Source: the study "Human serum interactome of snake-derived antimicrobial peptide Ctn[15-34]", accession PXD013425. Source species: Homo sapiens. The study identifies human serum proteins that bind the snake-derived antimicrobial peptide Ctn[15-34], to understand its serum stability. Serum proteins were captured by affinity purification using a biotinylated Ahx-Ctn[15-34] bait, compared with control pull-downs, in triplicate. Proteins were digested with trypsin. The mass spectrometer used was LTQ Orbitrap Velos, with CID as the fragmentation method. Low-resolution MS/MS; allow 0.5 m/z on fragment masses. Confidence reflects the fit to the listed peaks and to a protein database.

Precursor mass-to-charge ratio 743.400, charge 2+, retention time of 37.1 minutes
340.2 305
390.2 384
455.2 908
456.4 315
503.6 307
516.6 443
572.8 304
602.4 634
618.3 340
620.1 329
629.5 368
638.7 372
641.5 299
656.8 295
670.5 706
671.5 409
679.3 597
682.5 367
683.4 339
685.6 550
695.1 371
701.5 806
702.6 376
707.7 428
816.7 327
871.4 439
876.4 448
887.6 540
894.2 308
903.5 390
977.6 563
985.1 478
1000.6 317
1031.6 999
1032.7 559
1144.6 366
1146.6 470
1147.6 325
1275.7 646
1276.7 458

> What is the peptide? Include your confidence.
PIEDGSGEVVLSRK
Estimated probability: 99%
Competing matches: none

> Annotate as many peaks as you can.
b3 at 340.2, y3 at 390.2, b4 at 455.2, b4 isotope at 456.4, y5 at 602.4, y12++ at 638.7, y13++ at 695.1, y6 at 701.5, y6 isotope at 702.6, y8 at 887.6, y10 at 1031.6, y10 isotope at 1032.7, y11 at 1146.6, y11 isotope at 1147.6, y12 at 1275.7, y12 isotope at 1276.7

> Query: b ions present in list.
b3 and b4.

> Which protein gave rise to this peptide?
Complement C3 (C3, P01024), residues 292 to 305.

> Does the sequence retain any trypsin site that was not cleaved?
Missed sites: 1, after R13.